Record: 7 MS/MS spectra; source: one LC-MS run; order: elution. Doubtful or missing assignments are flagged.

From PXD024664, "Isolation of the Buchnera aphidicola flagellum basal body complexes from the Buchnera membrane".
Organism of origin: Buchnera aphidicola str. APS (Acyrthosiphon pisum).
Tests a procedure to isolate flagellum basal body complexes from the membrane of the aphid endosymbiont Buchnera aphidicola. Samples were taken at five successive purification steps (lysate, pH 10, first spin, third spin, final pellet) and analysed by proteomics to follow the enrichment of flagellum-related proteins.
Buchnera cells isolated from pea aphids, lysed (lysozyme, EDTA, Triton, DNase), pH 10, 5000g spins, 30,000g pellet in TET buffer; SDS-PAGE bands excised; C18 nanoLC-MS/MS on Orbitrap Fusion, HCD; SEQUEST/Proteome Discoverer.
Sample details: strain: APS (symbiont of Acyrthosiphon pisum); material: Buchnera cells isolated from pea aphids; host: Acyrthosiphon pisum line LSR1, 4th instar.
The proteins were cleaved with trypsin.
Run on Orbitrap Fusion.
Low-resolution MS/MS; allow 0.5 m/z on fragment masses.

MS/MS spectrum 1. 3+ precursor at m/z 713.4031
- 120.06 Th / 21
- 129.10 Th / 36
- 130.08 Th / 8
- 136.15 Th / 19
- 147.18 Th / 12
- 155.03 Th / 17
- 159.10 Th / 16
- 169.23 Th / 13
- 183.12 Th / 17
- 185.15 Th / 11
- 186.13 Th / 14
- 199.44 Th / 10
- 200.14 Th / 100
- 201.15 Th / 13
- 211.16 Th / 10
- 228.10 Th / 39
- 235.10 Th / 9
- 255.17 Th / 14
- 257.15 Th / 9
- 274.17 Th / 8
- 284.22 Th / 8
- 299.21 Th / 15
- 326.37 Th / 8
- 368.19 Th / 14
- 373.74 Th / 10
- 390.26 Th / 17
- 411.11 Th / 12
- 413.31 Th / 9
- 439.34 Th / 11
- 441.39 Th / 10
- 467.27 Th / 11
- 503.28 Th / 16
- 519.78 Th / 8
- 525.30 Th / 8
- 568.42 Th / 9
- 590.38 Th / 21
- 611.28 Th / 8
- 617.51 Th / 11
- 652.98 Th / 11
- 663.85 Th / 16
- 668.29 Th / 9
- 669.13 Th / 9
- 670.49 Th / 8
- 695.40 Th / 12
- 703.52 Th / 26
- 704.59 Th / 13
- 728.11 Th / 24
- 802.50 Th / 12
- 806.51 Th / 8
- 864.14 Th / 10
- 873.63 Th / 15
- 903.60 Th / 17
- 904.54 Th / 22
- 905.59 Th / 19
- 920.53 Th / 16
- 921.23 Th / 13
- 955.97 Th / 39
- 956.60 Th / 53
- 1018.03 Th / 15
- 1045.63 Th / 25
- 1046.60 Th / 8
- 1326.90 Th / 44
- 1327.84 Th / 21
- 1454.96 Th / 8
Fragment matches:
m/z 129.10: y1-H2O
m/z 147.18: y1
m/z 159.10: Imm-W
m/z 200.14: a2
m/z 211.16: b2-NH3
m/z 228.10: b2
m/z 299.21: b3
m/z 390.26: y3
m/z 413.31: b4
m/z 467.27: b5-NH3
m/z 503.28: y4
m/z 590.38: y5
m/z 663.85: y13²⁺
m/z 669.13: b14²⁺
m/z 703.52: y6
m/z 704.59: y6 iso1
m/z 728.11: y14²⁺
m/z 802.50: y7
m/z 873.63: y8
m/z 903.60: b19²⁺
m/z 920.53: y18²⁺
m/z 955.97: y19²⁺
m/z 1045.63: y10
m/z 1046.60: y10 iso1
m/z 1326.90: y13
m/z 1327.84: y13 iso1
m/z 1454.96: y14
Possible peptides:
#1 NIANASIKPALGDAVLSIGWK (prob. 0.99)
Intensity explained: 55%
Backbone bonds with an ion: 14 of 20
Source protein: Outer membrane protein A (ompA, P57414)
Residues whose order the peaks leave open: N1-I2, A5-I7, P9-L11, G12-D13

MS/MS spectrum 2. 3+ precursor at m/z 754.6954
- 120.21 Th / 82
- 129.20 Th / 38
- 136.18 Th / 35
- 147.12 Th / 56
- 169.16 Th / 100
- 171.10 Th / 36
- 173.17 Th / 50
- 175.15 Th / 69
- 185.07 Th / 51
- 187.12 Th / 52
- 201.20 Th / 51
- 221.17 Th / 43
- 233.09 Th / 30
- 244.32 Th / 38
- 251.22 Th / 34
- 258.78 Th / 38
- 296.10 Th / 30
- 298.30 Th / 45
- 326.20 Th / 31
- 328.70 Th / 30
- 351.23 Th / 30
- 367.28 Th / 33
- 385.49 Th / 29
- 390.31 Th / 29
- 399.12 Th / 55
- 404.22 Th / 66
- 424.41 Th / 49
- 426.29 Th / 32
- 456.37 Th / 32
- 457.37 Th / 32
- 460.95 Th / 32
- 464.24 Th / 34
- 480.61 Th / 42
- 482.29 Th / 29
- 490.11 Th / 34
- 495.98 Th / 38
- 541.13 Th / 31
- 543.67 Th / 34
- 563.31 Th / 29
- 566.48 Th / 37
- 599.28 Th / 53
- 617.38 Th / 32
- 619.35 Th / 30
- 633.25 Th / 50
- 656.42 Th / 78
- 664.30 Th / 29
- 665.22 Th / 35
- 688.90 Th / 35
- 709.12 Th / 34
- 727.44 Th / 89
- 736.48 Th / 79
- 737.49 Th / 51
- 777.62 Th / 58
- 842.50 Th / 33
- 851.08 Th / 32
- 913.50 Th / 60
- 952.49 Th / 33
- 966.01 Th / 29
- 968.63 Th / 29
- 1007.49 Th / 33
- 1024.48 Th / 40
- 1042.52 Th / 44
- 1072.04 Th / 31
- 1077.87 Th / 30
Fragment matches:
m/z 120.21: Imm-F
m/z 175.15: y1
m/z 656.42: y6
m/z 727.44: y7
m/z 842.50: y8
m/z 913.50: y9
m/z 1024.48: b9
m/z 1042.52: y10
Possible peptides:
#1 DSIQNDGFFPVEADAPGVIDR (prob. 0.90)
Intensity explained: 18%
Backbone bonds with an ion: 7 of 20
Source protein: ATP synthase subunit alpha (atpA, P57122)
Residues whose order the peaks leave open: D1-F9, P10-V11, P16-D20

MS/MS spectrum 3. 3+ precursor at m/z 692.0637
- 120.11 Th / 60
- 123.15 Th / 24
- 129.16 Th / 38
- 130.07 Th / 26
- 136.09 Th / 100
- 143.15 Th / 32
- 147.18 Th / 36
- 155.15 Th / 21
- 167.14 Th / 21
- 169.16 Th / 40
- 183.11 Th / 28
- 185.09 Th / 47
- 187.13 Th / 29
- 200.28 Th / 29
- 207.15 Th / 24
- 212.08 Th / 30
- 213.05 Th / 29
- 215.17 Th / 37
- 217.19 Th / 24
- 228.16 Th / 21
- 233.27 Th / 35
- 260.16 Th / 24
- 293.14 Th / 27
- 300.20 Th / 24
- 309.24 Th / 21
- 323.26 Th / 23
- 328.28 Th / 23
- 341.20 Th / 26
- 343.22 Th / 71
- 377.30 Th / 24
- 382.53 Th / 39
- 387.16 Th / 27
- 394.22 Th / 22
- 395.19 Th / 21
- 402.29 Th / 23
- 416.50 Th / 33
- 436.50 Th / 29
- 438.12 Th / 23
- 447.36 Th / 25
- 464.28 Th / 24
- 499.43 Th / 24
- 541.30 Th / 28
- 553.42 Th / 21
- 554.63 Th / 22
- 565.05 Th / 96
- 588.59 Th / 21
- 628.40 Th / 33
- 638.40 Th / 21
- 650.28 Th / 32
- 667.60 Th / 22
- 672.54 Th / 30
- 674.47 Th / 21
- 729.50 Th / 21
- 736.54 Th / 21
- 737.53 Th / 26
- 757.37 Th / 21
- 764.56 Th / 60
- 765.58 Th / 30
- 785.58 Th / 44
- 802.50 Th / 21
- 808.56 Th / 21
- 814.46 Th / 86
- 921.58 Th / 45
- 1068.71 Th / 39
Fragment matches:
m/z 120.11: Imm-F
m/z 129.16: y1-H2O
m/z 147.18: y1
m/z 217.19: a2
m/z 343.22: y3
m/z 447.36: y8²⁺
m/z 553.42: y5
m/z 667.60: y6
m/z 737.53: b6
m/z 764.56: y7
m/z 765.58: y7 iso1
m/z 802.50: y14²⁺
m/z 808.56: b7
m/z 921.58: b8
m/z 1068.71: b9
Possible peptides:
#1 LMLLHEALFIEPNPIPVK (prob. 0.99)
Intensity explained: 26%
Backbone bonds with an ion: 11 of 17
Source protein: 4-hydroxy-tetrahydrodipicolinate synthase (dapA, P57197)
Residues whose order the peaks leave open: L1-L4, H5-E6, P14-I15, P16-V17

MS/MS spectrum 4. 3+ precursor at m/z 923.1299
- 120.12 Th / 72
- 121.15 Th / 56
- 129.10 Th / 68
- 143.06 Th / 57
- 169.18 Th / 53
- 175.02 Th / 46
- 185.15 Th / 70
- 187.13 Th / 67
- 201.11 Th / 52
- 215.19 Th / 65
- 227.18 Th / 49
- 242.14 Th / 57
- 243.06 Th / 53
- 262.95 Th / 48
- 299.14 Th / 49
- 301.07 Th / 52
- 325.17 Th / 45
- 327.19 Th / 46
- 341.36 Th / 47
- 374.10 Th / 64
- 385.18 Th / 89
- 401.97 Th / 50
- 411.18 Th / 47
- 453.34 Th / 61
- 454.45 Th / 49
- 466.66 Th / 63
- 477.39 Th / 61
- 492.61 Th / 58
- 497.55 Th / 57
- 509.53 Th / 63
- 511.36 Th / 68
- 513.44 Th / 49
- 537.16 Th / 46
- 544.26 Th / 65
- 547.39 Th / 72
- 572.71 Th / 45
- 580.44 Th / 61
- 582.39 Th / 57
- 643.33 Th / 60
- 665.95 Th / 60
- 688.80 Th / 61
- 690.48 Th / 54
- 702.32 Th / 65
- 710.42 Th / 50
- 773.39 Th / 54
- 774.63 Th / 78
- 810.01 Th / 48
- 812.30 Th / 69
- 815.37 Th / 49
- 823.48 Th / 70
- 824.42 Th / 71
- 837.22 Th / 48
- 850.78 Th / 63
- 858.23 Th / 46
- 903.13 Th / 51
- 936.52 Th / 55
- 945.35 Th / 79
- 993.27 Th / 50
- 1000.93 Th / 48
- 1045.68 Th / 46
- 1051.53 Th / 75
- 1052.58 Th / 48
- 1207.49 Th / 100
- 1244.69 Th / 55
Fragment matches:
m/z 175.02: y1
m/z 401.97: b7²⁺
m/z 710.42: y6
m/z 823.48: y7
m/z 936.52: y8
m/z 1051.53: y9
m/z 1052.58: y9 iso1
m/z 1207.49: y11
m/z 1244.69: b11
Possible peptides:
#1 KM[+15.9949]DQGILVTELMGQGVDIINGNYSR (prob. 0.70)
#2 KMDQGILVTELM[+15.9949]GQGVDIINGNYSR (prob. 0.20)
Source protein: Metalloprotease PmbA homolog (pmbA, P57191)

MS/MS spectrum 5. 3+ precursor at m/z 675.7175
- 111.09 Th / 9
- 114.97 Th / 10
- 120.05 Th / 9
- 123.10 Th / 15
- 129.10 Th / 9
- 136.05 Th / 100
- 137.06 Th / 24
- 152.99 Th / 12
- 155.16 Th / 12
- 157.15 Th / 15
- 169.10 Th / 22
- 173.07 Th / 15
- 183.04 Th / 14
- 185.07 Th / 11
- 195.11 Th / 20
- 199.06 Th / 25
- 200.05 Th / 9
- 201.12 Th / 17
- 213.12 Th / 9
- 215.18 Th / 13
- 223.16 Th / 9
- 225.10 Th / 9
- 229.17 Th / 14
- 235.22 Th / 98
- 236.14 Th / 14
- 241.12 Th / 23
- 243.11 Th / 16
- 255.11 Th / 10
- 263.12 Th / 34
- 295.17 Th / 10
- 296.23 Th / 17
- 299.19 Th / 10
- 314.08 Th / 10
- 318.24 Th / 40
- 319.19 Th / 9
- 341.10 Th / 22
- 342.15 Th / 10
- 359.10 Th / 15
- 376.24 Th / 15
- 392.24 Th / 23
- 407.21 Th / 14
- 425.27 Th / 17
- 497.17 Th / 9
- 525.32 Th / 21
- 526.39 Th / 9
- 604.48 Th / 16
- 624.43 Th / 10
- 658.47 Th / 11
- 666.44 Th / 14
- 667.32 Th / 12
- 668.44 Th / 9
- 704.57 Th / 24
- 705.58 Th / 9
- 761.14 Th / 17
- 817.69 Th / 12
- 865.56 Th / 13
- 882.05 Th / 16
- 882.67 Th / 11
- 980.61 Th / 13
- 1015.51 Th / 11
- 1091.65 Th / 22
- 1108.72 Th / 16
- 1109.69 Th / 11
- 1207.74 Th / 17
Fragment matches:
m/z 136.05: Imm-Y
m/z 235.22: a2
m/z 263.12: b2
m/z 392.24: b3
m/z 525.32: y4
m/z 526.39: y4 iso1
m/z 604.48: y10²⁺
m/z 624.43: y5
m/z 704.57: y12²⁺
m/z 761.14: y13²⁺
m/z 817.69: y14²⁺
m/z 865.56: y7
m/z 882.05: y15²⁺
m/z 980.61: y8
m/z 1091.65: y9-NH3
m/z 1108.72: y9
m/z 1109.69: y9 iso1
m/z 1207.74: y10
Possible peptides:
#1 YVELLSLVQDQIVHLQK (prob. 0.99)
Intensity explained: 42%
Backbone bonds with an ion: 10 of 16
Source protein: Cell division protein FtsA (ftsA, P57309)
Residues whose order the peaks leave open: Y1-V2, S6-L7, Q11-I12, H14-K17

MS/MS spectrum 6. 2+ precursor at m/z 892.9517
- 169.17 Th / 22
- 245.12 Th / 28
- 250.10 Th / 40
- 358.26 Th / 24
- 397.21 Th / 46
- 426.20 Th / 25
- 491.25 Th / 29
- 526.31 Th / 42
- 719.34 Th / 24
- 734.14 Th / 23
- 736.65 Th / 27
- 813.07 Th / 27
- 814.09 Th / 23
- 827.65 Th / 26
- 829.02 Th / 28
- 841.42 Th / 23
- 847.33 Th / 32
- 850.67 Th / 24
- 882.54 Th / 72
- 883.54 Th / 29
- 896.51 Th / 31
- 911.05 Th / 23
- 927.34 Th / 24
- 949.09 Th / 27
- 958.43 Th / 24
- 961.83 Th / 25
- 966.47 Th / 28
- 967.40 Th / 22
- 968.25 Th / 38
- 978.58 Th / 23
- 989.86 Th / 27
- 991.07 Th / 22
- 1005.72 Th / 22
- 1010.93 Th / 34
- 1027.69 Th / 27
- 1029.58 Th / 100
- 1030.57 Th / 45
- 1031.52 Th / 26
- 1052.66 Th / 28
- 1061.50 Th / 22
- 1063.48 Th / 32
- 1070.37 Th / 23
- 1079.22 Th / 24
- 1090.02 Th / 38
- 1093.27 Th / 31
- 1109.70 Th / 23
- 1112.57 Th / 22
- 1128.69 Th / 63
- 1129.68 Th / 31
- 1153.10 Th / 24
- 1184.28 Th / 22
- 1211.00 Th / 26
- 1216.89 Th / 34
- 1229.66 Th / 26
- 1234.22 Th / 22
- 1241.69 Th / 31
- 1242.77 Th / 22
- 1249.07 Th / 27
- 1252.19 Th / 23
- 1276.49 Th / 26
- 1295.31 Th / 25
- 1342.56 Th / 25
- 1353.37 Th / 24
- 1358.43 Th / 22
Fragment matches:
m/z 169.17: b2-H2O
m/z 397.21: b4-H2O
m/z 491.25: y5
m/z 526.31: b5-H2O
m/z 719.34: y7
m/z 882.54: y8
m/z 883.54: y8 iso1
m/z 1029.58: y9
m/z 1030.57: y9 iso1
m/z 1128.69: y10
m/z 1129.68: y10 iso1
m/z 1241.69: y11
m/z 1242.77: y11 iso1
Possible peptides:
#1 EGIDELVFYDITAATK (prob. 0.90)
Intensity explained: 29%
Backbone bonds with an ion: 6 of 15
Source protein: Imidazole glycerol phosphate synthase subunit HisF (hisF, P57206)
Residues whose order the peaks leave open: E1-E5, D10-I11, T12-K16

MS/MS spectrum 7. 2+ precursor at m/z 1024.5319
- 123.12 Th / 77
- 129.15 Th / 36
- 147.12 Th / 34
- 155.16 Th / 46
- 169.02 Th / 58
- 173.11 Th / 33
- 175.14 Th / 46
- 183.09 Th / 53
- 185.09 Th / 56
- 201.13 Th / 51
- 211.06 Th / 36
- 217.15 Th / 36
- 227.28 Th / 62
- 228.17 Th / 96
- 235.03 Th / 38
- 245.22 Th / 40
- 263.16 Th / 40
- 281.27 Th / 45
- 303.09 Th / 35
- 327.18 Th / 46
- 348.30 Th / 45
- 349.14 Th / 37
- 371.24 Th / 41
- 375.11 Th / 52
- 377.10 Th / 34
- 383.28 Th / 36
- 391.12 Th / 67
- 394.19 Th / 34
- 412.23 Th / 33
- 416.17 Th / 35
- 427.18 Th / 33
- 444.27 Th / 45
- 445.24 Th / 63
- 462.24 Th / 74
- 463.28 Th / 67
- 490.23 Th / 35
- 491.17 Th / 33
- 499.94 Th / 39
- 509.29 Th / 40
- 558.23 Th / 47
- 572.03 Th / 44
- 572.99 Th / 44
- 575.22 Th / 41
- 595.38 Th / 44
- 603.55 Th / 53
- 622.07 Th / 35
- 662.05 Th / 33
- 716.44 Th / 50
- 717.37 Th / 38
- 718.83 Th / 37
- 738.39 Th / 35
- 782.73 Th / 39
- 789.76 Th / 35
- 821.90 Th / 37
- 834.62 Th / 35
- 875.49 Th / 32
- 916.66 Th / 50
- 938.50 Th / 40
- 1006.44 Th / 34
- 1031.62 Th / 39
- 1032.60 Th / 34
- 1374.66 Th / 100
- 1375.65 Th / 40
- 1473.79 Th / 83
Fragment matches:
m/z 175.14: y1
m/z 228.17: b2
m/z 375.11: y3
m/z 391.12: b3
m/z 444.27: b4-H2O
m/z 445.24: b4-NH3
m/z 462.24: b4
m/z 490.23: y4
m/z 575.22: b5
m/z 716.44: y6
m/z 916.66: y8
m/z 1031.62: y9
m/z 1374.66: y12
m/z 1375.65: y12 iso1
m/z 1473.79: y13
Possible peptides:
#1 LNYALVDEVDSILIDEAR (prob. 0.99)
Intensity explained: 30%
Backbone bonds with an ion: 11 of 17
Source protein: Protein translocase subunit SecA (secA, P57297)
Residues whose order the peaks leave open: L1-N2, D7-V9, S11-I12, E16-A17